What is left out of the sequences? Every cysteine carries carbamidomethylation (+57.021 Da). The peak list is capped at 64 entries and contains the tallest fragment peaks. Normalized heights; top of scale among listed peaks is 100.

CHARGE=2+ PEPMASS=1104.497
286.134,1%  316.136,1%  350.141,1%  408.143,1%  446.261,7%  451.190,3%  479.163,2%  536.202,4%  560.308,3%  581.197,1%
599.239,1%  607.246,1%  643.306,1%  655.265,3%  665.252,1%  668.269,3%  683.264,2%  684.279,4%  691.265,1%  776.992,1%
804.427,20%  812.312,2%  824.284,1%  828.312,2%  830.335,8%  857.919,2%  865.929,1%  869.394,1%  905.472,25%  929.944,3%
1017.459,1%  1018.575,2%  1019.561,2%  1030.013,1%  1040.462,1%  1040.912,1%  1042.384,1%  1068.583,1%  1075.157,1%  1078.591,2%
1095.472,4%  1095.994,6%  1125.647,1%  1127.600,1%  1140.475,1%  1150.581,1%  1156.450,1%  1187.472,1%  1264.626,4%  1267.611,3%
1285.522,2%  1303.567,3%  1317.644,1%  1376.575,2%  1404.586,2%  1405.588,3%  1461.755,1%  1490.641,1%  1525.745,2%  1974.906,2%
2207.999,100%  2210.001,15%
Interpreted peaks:
| m/z | ion |
|---|---|
| 446.26 | y4+ |
| 560.31 | y5+ |
| 804.43 | y7+ |
| 905.47 | y8+ |
| 1018.58 | y9+ |
| 1264.63 | y11+ |
| 1525.75 | y13+ |
| 929.94 | y16++ |
| 350.14 | b3+ |
| 536.20 | b5+ |
| 683.26 | b6+ |
| 830.34 | b7+ |
| 1404.59 | b12+ |
| 665.25 | b6-H2O+ |
| 812.31 | b7-H2O+ |
| 1042.38 | b9-NH3+ |
| 1285.52 | b11-H2O+ |
| 1095.99 | parent-NH3++ |
| 2208.00 | parent+ |
| 408.14 | int YDE |
| 1405.59 | b12+ isotope |
Hits:
  AYDEGFFNDMITPFNGLEK - 99%
Chemical formula: C101H142N22O32S; Cleavages seen: 10 of 18; Neutral mass: 2206.979 Da; Order not shown by the fragments: A1-D3, E4-G5, D9-M10, P13-F14, G16-K19

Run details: Sample species: Flavobacterium johnsoniae. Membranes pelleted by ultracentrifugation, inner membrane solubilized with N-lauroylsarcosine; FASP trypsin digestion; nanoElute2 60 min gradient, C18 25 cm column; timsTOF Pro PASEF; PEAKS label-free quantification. Digestion protease: trypsin. The measurements were made on timsTOF Pro.